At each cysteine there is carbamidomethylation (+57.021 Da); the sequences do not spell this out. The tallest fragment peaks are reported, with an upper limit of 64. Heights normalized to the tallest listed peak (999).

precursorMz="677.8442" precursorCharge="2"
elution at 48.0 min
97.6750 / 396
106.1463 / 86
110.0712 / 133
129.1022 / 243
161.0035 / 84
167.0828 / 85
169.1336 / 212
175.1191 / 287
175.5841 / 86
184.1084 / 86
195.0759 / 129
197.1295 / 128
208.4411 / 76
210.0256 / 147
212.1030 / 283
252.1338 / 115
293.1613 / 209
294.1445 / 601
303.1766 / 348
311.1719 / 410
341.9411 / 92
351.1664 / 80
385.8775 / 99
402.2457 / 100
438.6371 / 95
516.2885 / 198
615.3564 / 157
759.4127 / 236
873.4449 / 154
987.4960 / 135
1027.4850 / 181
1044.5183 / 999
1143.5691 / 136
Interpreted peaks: y11+ (1044.5183); b3-NH3+ (294.1445); b3+ (311.1719); y3+ (303.1766); y1+ (175.1191); b2+ (212.1030); y8+ (759.4127); int PV-CO (169.1336); b3-H2O+ (293.1613); y5+ (516.2885); y11-NH3+ (1027.4850); y6+ (615.3564); y9+ (873.4449); y10+ (987.4960); b2-NH3+ (195.0759); int PV (197.1295); y4+ (402.2457); a2+ (184.1084); b4-NH3+ (351.1664)
ID: NPVGNNGSVNVGAR 99%
Modifications: none; Formula: C54H91N21O20; Monoisotopic mass: 1353.6749 Da; Error: -0.8 ppm; Bond coverage: 10 of 13; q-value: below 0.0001; Order not shown by the fragments: N1-P2, G7-S8, G12-A13

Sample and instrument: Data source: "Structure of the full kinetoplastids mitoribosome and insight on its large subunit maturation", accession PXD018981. Species listed for the study: Leishmania tarentolae and Trypanosoma cruzi cruzi. Proteolysis: trypsin. Note that the data were acquired on Q Exactive with HCD fragmentation.